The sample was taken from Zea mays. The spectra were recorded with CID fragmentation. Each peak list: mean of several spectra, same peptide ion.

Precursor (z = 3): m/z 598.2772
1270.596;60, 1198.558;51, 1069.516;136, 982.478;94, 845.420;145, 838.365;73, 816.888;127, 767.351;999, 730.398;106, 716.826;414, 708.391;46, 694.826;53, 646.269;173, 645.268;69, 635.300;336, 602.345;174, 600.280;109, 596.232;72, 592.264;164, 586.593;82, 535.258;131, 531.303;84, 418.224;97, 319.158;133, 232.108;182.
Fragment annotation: 319.158 y3 +GDK, 418.224 y4 +V, 531.303 y5 +L, 602.345 y6 +A, 730.398 y7 +Q, 845.420 y8 +D, 982.478 y9 +H, 1069.516 y10 +S, 535.258 y10^2, 1198.558 y11 +E, 635.300 y12^2 +A, 716.826 y13^2 +Y, 767.351 y14^2 +T, 816.888 y15^2 +V, 596.232 b10^2, 232.108 a2, 592.264 p-18^3
Possible peptides:
#1 C(cam)VTYAESHDQALVGDK 99%
Molecular formula: C75H117N21O28S
Species: Zea mays